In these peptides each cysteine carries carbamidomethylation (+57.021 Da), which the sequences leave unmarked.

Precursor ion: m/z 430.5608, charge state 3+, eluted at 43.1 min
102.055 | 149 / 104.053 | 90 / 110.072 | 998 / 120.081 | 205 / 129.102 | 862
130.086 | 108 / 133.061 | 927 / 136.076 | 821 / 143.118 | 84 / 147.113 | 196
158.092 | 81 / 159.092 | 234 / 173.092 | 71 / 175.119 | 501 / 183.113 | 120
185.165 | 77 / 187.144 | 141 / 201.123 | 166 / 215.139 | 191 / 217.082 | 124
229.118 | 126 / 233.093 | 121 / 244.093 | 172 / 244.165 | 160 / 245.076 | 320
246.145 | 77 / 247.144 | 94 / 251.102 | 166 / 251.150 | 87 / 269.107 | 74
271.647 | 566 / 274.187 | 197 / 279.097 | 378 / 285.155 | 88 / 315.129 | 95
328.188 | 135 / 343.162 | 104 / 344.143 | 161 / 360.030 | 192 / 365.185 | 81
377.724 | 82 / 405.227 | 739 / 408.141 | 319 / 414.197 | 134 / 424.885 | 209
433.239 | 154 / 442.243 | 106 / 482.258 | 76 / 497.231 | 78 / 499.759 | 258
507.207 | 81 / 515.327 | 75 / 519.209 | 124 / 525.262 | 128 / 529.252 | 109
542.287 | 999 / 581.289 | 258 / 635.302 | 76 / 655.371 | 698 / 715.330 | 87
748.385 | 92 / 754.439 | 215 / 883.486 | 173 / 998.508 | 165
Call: KYDEVLHMVR
Confidence in the match: confident
Close rivals: none close
PTMs: none; Molecular formula: C57H92N16O16S; Intensity explained: 67%; Observed mass: 1288.661 Da; Stretches of unproven order: none
Matched peaks:
175.119	y1
274.187	y2
405.227	y3
542.287	y4
271.647	y4++
655.371	y5
328.188	y5++
754.439	y6
377.724	y6++
883.486	y7
442.243	y7++
998.508	y8
499.759	y8++
581.289	y9++
635.302	b5
748.385	b6
158.092	y1-NH3
525.262	y4-NH3
433.239	y7-H2O++
519.209	b4-NH3
424.885	precursor-NH3+++
201.123	internal EV-CO
217.082	internal DE-CO
229.118	internal EV
245.076	internal DE
251.102	internal YD-CO
251.150	internal LH
269.107	internal HM
279.097	internal YD
344.143	internal DEV
408.141	internal YDE
507.207	internal YDEV
102.055	imm E
104.053	imm M
110.072	imm H
136.076	imm Y

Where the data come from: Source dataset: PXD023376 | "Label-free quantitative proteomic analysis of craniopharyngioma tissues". The sample analysed here came from Homo sapiens. Experimental condition: material: tumor tissue; clinical group: papillary craniopharyngioma. The peptides result from digestion with trypsin. The fragmentation method was HCD, and the measurements were made on Q Exactive Plus.